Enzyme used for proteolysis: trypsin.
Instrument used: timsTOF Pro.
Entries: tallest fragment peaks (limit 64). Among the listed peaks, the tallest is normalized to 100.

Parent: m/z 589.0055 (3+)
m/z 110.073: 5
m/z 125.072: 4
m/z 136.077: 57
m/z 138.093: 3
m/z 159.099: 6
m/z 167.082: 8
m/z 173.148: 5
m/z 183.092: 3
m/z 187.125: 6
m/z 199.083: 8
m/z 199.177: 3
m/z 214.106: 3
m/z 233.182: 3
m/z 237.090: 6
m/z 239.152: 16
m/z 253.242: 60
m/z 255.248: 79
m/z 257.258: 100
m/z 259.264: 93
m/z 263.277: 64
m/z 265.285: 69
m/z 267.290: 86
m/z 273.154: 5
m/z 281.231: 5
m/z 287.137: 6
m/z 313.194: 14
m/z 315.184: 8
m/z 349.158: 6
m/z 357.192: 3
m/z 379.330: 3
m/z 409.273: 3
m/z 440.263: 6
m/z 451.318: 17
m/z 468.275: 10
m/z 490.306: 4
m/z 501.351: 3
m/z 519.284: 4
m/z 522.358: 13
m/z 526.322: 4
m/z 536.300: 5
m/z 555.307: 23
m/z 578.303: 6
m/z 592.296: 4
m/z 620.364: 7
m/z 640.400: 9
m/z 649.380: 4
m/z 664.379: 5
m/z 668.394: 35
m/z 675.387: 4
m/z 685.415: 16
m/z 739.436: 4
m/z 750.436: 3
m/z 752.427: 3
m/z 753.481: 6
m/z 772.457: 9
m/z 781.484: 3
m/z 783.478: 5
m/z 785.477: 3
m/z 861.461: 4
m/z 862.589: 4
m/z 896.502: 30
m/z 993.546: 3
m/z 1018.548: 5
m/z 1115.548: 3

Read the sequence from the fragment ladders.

The neutral mass calculated from the precursor m/z 589.0055 and charge 3+ is 1763.995 Da.

y ladder, starting at 19.018 for water plus a proton, read from the C-terminus:
y1 451.318: +432.300 = K(+304.21)
y2 522.358: +71.040 = A
y3 685.415: +163.057 = Y
y4 772.457: +87.042 = S
Gap from the last y ion to MH+: 992.54 = an open gap

From the N-terminus, the b series, with one proton (1.007) as its origin:
b1 468.275: +467.268 = Y with the terminal +304.21
b2 555.307: +87.032 = S
b3 668.394: +113.087 = L/I
b4 781.484: +113.090 = L/I
b5 896.502: +115.018 = D
b6 993.546: +97.044 = P

Result: [+304.2071]-YSLLDPSYAK[+304.2071], 1763.995 Da (calculated). The masses do not tell L from I, so that choice is not read from the ladders.

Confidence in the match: 0.99
Identified fragments: 136.077 (imm Y), 668.394 (b3), 896.502 (b5), 555.307 (b2), 451.318 (y1), 685.415 (y3), 522.358 (y2), 468.275 (b1), 640.400 (a3), 772.457 (y4), 753.481 (a4), 649.380 (y9(2+)), 781.484 (b4), 993.546 (b6)